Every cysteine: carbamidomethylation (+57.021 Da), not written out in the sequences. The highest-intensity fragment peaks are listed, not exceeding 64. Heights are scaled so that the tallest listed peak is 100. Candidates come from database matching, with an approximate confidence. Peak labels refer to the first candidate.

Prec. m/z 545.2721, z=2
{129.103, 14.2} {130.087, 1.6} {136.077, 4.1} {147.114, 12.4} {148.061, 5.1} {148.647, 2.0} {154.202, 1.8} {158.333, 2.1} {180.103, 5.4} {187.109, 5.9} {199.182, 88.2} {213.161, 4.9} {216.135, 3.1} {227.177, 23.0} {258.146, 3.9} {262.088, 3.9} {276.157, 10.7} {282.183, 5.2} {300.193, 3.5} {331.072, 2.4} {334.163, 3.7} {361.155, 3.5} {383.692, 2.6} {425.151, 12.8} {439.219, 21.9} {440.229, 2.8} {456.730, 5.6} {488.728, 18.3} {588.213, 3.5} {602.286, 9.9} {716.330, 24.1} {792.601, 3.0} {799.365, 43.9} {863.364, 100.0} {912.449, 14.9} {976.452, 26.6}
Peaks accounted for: 147.11 y(1)+ +K | 276.16 y(2)+ +E | 439.22 y(3)+ +Y | 602.29 y(4)+ +Y | 716.33 y(5)+ +N | 863.36 y(6)+ +M(ox) | 976.45 y(7)+ +I | 488.73 y(7)++ | 227.18 b(2)+ +II | 129.10 y(1)-H2O+ | 130.09 y(1)-NH3+ | 258.15 y(2)-H2O+ | 799.37 y(6)-CH4SO+ | 912.45 y(7)-CH4SO+ | 456.73 y(7)-CH4SO++ | 199.18 a(2)+ | 262.09 M(ox)N internal | 425.15 M(ox)NY internal | 588.21 M(ox)NYY internal | 136.08 immonium Y
Best hit: IIM(ox)NYYEK [near certain]
Modified residues: oxidation on M3; Monoisotopic mass: 1088.5212 Da; Share of listed intensity explained: 89%; Cleavages seen: 7 of 7; Source protein: Probable methyltransferase-like protein 25 (METTL25, Q8N6Q8); Location: 529-536; Precursor neutral mass: 1088.530 Da; Order not fixed by the main ion series: none

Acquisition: This sample is of Homo sapiens origin. The proteins underwent trypsin digestion. Acquired with HCD fragmentation.